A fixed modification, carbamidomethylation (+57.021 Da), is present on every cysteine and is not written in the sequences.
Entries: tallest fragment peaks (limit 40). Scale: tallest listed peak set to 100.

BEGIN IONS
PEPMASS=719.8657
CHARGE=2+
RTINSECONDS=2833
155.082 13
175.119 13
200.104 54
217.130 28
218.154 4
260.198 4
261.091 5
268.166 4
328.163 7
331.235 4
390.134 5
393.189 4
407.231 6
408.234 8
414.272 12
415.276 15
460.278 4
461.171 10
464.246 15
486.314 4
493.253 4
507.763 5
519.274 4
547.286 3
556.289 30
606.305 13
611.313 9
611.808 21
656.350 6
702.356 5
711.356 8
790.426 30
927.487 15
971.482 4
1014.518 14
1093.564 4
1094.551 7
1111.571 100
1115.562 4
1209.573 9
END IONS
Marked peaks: y1 +R = 175.12 | y4 +CLA = 519.27 | y5 +S = 606.31 | y7 +AL = 790.43 | y8 +H = 927.49 | y8++ = 464.25 | y9 +S = 1014.52 | y9++ = 507.76 | y10 +P = 1111.57 | y10++ = 556.29 | b3 +GAA = 200.10 | b4 +Q = 328.16 | y6-NH3 = 702.36 | y10-H2O = 1093.56 | y10-NH3 = 1094.55 | y10-H2O++ = 547.29 | y11-H2O++ = 611.31 | y11-NH3++ = 611.81 | precursor-NH3++ = 711.36 | internal PSHA = 393.19
Putative IDs:
  GAAQPSHALSCLAR 99%
Chemical formula: C59H99N21O19S; Precursor error: +1.5 ppm; Share of listed intensity explained: 70%; Residues whose order the peaks leave open: G1-A3, A8-L9, C11-A13

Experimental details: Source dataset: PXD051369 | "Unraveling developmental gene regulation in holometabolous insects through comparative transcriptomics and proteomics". The sample was prepared from Bombyx mori. Sample conditions: material: whole animal; time: pupa, day 3 post-pupation; stage: pupa. For digestion, trypsin was used. The instrument was Orbitrap Exploris 480, and the fragmentation method was HCD.